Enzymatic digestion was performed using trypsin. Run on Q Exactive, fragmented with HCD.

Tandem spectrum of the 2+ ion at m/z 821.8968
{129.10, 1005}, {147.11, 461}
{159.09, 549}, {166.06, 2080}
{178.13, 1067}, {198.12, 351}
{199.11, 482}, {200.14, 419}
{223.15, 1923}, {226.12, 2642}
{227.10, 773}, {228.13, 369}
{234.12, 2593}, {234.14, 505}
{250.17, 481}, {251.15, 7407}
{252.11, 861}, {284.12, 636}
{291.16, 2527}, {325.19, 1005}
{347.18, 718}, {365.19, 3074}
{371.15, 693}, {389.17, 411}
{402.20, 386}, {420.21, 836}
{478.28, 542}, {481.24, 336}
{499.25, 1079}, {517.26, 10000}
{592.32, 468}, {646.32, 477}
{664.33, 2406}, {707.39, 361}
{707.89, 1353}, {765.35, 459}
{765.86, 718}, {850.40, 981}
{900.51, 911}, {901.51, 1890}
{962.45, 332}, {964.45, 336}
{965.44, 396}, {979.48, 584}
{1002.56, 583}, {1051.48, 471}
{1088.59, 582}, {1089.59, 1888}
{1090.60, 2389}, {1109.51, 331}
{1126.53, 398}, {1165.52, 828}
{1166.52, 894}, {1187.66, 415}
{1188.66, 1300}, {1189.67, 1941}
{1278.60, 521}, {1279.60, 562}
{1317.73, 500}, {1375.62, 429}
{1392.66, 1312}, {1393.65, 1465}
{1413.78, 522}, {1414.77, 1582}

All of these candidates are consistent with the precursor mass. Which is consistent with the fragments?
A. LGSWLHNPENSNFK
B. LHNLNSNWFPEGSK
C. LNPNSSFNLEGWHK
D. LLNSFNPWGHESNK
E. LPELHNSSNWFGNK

LHNLNSNWFPEGSK, choice B. Matched b and y fragment ions: 2 for A, 19 for B, 4 for C, 2 for D and 2 for E.

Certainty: 0.90
Annotated peaks:
147.11: y1
234.14: y2
291.16: y3
420.21: y4
517.26: y5
664.33: y6
850.40: y7
964.45: y8
1051.48: y9
1165.52: y10
1278.60: y11
1392.66: y12
765.35: y13 2+
251.15: b2
365.19: b3
478.28: b4
592.32: b5
979.48: b8
1126.53: b9
129.10: y1-H2O
402.20: y4-H2O
499.25: y5-H2O
646.32: y6-H2O
1375.62: y12-NH3
347.18: b3-H2O
962.45: b8-NH3
481.24: b8-H2O 2+
1109.51: b9-NH3
223.15: a2
199.11: internal-PE-CO
200.14: internal-NL-CO
227.10: internal-PE
228.13: internal-NL
252.11: internal-HN
284.12: internal-PEG
371.15: internal-PEGS
159.09: imm. W
765.86: y13 2+ 13C
965.44: y8 13C
1166.52: y10 13C
1279.60: y11 13C